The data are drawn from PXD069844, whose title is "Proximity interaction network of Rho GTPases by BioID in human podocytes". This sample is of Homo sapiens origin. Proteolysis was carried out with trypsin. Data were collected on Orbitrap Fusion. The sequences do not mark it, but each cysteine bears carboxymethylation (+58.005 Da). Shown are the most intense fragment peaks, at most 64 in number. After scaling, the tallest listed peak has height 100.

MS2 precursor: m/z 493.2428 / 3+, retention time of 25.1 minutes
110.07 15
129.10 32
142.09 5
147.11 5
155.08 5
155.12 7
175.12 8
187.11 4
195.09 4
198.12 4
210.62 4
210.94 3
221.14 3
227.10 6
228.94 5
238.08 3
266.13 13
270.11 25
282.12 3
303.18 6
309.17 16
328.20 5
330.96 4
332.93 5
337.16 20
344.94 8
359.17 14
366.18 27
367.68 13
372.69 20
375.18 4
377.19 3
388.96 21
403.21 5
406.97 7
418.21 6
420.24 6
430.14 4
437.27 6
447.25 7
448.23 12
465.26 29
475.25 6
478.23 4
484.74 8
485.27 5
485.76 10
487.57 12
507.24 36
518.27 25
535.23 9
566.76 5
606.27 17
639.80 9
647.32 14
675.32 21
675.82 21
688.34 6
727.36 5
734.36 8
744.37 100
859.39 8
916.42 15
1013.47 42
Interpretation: KAAGHPGDPESQQR
Confidence: near certain, 99%
Other possibilities: none
Modifications: none
Theoretical neutral mass: 1476.7070 Da
Error: -0.3 ppm
Intensity explained: 66%
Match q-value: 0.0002
Taxon: Homo sapiens
Stretches of unproven order: A3-G4, S11-Q12
Annotated peaks: 175.12 = y1 | 303.18 = y2 | 518.27 = y4 | 647.32 = y5 | 744.37 = y6 | 372.69 = y6^2 | 859.39 = y7 | 916.42 = y8 | 1013.47 = y9 | 507.24 = y9^2 | 639.80 = y12^2 | 675.32 = y13^2 | 328.20 = b4 | 465.26 = b5 | 734.36 = b8 | 367.68 = b8^2 | 566.76 = y10-18^2 | 447.25 = b5-18 | 448.23 = b5-17 | 359.17 = b8-17^2 | 437.27 = a5 | 487.57 = parent-17^3 | 155.08 = int. PG | 195.09 = int. GH | 227.10 = int. PE | 266.13 = int. AGH | 270.11 = int. PGD | 337.16 = int. AAGH | 110.07 = imm H | 675.82 = y13^2+i